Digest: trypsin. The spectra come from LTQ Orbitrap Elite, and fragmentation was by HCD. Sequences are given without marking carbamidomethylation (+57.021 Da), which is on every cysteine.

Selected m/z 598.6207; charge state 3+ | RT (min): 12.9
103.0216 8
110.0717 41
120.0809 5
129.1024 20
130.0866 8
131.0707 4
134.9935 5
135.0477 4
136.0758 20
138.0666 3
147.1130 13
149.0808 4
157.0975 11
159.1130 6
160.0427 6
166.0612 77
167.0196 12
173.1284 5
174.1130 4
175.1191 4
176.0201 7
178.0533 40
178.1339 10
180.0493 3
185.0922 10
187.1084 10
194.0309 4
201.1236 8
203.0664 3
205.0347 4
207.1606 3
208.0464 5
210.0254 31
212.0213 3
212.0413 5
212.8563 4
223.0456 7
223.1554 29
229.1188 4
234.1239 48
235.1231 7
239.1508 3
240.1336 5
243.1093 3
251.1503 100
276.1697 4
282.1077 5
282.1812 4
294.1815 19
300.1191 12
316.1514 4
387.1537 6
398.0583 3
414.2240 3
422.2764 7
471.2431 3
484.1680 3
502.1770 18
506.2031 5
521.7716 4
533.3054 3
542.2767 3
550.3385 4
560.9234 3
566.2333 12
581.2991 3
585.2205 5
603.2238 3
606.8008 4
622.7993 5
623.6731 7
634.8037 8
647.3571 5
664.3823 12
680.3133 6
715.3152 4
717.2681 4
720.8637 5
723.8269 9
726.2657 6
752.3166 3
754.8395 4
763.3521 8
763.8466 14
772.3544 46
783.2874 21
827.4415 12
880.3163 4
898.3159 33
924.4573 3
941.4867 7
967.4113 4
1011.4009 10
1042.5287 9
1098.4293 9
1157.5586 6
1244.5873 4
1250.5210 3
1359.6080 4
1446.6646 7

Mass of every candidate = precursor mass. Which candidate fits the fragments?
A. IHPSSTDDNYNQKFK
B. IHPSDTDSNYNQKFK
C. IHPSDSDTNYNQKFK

The answer is IHPSDSDTNYNQKFK, option C. Matched b and y ions by option: 16 for A, 18 for B and 22 for C.

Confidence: 99%
Assignments: 251.1503 (b2) | 772.3544 (y13^2) | 110.0717 (imm. H) | 223.1554 (a2) | 136.0758 (imm. Y) | 129.1024 (y1-H2O) | 294.1815 (y2) | 502.1770 (int PSDSD) | 763.8466 (y13-NH3^2) | 147.1130 (y1) | 300.1191 (int PSD) | 827.4415 (y6) | 664.3823 (y5) | 157.0975 (int PS-CO) | 185.0922 (int PS) | 723.8269 (y12^2) | 1042.5287 (y8) | 763.3521 (y13-H2O^2) | 130.0866 (y1-NH3) | 941.4867 (y7) | 422.2764 (y3) | 1446.6646 (y12) | 387.1537 (int PSDS) | 1157.5586 (y9) | 680.3133 (y11^2) | 282.1077 (int PSD-H2O) | 622.7993 (y10^2) | 120.0809 (imm. F) | 647.3571 (y5-NH3) | 1244.5873 (y10) | 550.3385 (y4) | 1359.6080 (y11) | 715.3152 (y12-NH3^2) | 967.4113 (b9) | 521.7716 (y8^2) | 276.1697 (y2-H2O) | 533.3054 (y4-NH3) | 414.2240 (y6^2) | 560.9234 (y14^3) | 752.3166 (b7) | 203.0664 (int SD) | 924.4573 (y7-NH3) | 243.1093 (int NQ) | 603.2238 (int PSDSDT) | 471.2431 (y7^2)